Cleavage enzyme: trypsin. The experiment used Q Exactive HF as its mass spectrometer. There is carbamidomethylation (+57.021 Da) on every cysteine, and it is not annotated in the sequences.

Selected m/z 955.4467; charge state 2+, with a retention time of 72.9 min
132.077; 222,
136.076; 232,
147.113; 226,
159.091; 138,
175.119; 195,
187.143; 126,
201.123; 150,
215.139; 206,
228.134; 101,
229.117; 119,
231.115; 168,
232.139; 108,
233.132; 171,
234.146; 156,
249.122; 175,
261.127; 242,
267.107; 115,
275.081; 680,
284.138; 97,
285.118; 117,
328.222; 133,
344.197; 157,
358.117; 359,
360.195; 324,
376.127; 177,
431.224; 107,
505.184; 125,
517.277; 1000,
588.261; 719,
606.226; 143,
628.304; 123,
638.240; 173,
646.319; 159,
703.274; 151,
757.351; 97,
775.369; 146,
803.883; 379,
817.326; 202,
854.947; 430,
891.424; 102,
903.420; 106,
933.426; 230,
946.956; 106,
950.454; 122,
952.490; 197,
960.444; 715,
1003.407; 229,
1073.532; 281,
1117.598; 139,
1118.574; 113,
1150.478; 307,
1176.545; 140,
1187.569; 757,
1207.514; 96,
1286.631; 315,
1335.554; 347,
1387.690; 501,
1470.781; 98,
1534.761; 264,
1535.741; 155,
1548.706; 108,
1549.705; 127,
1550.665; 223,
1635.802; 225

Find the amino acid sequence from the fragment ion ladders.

The uncharged mass of the precursor at m/z 955.4467 (2+) is 1908.879 Da.

y fragments, read from the C-terminus, starting with one water and one proton (19.018):
y1 147.113: +128.095 = K
y2 234.146: +87.033 = S
y4 517.277: +283.131 = maybe P + W; order not shown
y5 646.319: +129.042 = E
y6 775.369: +129.050 = E
y7 903.420: +128.051 = Q
y8 960.444: +57.024 = G
y9 1073.532: +113.088 = L/I
y10 1187.569: +114.037 = N
y11 1286.631: +99.062 = V
y12 1387.690: +101.059 = T
y13 1534.761: +147.071 = F
y14 1635.802: +101.041 = T
Last y ion to whole peptide (MH+): 274.08 = maybe C(+57.02) + N; order not shown

b ions read from the N-terminal end; the starting point is a proton (1.007):
b2 275.081: +274.074 = maybe C(+57.02) + N; order not shown
b3 376.127: +101.046 = T

Partial sequence: <274.074>TFTVNLGQEE<283.131>SK. Leu and Ile weigh the same, so both are written L.

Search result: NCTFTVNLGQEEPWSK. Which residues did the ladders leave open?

274.074: NC[Carbamidomethyl], 274.074 by calculation
283.131: PW, 283.132 by calculation
Whole peptide: calculated 1908.868 Da, measured 1908.879.

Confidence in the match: probable
Peak labels: y1 at 147.113 | W immonium at 159.091 | internal TV at 201.123 | internal NL at 228.134 | y2 at 234.146 | b2 at 275.081 | internal PW at 284.138 | b3-H2O at 358.117 | b3 at 376.127 | b4-H2O at 505.184 | y4 at 517.277 | b5-H2O at 606.226 | y5-H2O at 628.304 | y5 at 646.319 | y6-H2O at 757.351 | y6 at 775.369 | y7 at 903.420 | b8-NH3 at 933.426 | y8 at 960.444 | y9 at 1073.532 | y10 at 1187.569 | y11 at 1286.631 | y12 at 1387.690 | y13 at 1534.761 | y14 at 1635.802
Further peaks fit a co-eluting peptide: FTLSQGQFWNDPDNDK (2+), giving b2 at 249.122 | y5 at 588.261 | y8 at 1003.407 | y9 at 1150.478 | y11 at 1335.554